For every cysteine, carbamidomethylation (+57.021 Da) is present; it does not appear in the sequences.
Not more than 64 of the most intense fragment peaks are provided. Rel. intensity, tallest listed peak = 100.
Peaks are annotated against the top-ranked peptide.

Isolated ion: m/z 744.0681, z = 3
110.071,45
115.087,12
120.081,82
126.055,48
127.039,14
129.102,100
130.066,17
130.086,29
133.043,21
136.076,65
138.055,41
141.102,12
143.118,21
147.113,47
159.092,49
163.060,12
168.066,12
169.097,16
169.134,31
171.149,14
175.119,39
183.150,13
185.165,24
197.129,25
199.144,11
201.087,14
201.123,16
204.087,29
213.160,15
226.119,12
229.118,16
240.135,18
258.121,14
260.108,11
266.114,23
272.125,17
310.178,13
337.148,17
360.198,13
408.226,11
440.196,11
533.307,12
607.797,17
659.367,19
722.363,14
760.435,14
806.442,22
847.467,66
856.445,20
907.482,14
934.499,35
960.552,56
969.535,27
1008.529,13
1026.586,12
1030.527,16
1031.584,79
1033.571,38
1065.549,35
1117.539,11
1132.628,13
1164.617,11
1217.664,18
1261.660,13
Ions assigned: 175.12 [y1] | 360.20 [y3] | 659.37 [y5] | 806.44 [y6] | 907.48 [y7] | 1008.53 [y8] | 1065.55 [y9] | 1164.62 [y10] | 1261.66 [y11] | 199.14 [b2] | 856.45 [b8] | 969.54 [b9] | 310.18 [b3-H2O] | 171.15 [a2] | 120.08 [F immonium] | 159.09 [W immonium]
Proposed sequence: VVEKPSTDLPVGTTFWLGQR
Certainty: 99%
Alternatives: n/a
Modifications: none
Chemical formula: C102H160N26O30
Mass error: +1.4 ppm
Explained intensity: 24%
Backbone bonds with an ion: 11 of 19
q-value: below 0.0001
From protein: Protein kinase C-binding protein NELL2 (NELL2, G1TC91)
Measured neutral mass: 2229.182 Da

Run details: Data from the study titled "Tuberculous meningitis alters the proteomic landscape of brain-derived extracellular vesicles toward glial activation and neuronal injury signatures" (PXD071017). Sample organism: Oryctolagus cuniculus. Sample details: material: brain-derived extracellular vesicles. Enzyme used for proteolysis: trypsin. MS used: Orbitrap Exploris 240.